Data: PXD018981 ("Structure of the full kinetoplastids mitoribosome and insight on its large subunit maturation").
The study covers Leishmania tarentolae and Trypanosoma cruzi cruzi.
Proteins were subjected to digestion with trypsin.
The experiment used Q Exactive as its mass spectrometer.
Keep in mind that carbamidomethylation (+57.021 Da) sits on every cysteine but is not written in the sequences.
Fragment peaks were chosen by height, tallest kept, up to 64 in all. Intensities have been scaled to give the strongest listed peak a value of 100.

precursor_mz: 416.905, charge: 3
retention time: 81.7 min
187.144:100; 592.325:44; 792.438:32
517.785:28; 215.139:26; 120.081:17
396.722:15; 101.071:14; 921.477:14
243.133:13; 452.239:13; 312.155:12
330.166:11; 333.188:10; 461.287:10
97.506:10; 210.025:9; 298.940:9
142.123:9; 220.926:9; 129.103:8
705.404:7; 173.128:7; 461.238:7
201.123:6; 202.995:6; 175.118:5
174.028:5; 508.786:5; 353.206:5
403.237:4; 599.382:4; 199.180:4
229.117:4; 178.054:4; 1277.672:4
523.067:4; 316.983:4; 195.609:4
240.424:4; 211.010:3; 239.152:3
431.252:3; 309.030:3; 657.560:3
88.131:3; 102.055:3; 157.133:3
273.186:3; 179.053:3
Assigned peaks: {"y1 +R": 175.12, "y3 +TG": 333.19, "y4 +K": 461.29, "y5 +M": 592.33, "y6 +I": 705.40, "y6^2": 353.21, "y7 +S": 792.44, "y7^2": 396.72, "y8 +E": 921.48, "y8^2": 461.24, "y9^2 +I": 517.79, "b2 +TI": 215.14, "y8-H2O^2": 452.24, "y9-H2O^2": 508.79, "a2": 187.14, "int SI-CO": 173.13, "int SI": 201.12, "int IE": 243.13, "int IES-H2O": 312.16, "int IES": 330.17, "immonium E": 102.06}
Hits:
  TIIESIMKTGR | 99%
Chemical formula: C53H97N15O17S
Theoretical neutral mass: 1247.6908 Da
Intensity explained: 69%
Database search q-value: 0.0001
Protein's organism: Trypanosoma cruzi
Order taken from the database: T1-I2, T9-G10